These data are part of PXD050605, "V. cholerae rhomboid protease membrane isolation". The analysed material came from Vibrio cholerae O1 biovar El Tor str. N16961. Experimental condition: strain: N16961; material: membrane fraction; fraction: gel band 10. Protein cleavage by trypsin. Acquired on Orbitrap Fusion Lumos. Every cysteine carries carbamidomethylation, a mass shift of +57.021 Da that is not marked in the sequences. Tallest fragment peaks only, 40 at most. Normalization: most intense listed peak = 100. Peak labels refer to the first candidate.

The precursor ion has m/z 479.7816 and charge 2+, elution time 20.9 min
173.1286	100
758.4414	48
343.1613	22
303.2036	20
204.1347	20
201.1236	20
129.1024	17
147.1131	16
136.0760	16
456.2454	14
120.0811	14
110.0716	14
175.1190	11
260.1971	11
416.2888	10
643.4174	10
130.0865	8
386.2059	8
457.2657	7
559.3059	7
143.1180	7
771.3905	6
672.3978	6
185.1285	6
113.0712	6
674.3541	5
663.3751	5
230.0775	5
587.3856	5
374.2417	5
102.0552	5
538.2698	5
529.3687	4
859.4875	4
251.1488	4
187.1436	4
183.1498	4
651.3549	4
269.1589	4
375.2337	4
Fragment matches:
a(2)	173.13
y(7)	758.44
internal LDN	343.16
y(3)	303.20
y(2)	204.13
b(2)	201.12
y(1)-H2O	129.10
y(1)	147.11
internal LDNL	456.25
y(4)	416.29
y(6)	643.42
y(1)-NH3	130.09
internal DN	230.08
y(5)	529.37
Proposed peptides:
  SLDNLLVGK | almost certain, 99%
PTMs: none | Elemental formula: C42H75N11O14 | Calculated mass: 957.5495 Da | Precursor error: -0.9 ppm | Cleavages seen: 7 of 8 | Protein match: Flavohemoglobin expression-modulating QEGLA motif protein (VC_A1023, Q9KKS7) | Residues: 566-574 | Organism: Vibrio cholerae | Order not fixed by the main ion series: S1-L2